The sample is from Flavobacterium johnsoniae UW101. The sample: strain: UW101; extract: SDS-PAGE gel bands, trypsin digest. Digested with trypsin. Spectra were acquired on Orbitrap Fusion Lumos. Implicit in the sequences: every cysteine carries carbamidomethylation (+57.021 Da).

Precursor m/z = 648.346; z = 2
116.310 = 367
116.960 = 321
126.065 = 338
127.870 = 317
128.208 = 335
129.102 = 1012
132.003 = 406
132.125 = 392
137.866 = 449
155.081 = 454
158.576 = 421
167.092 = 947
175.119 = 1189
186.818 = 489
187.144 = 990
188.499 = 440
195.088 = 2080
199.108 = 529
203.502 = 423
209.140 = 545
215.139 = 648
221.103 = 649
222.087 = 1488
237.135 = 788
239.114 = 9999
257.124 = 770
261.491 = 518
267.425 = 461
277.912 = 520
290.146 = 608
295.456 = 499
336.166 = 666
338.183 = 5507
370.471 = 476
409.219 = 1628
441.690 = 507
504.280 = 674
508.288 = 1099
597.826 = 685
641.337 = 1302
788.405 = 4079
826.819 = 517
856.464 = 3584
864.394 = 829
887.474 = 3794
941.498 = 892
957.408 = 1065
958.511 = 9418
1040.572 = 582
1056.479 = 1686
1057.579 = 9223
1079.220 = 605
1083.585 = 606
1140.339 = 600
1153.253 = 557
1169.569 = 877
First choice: THVAVFHLSER - 99%
Modified residues: none
Share of listed intensity explained: 63%
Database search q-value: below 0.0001
Protein's organism: Flavobacterium johnsoniae
Neutral mass: 1294.677 Da
Identified fragments: 175.119 -> y(1), 209.140 -> internal HV-CO, 221.103 -> b(2)-H2O, 237.135 -> internal HV, 239.114 -> b(2), 338.183 -> b(3), 409.219 -> b(4), 504.280 -> y(4), 508.288 -> b(5), 597.826 -> y(10)++, 641.337 -> y(5), 788.405 -> y(6), 887.474 -> y(7), 958.511 -> y(8), 1057.579 -> y(9)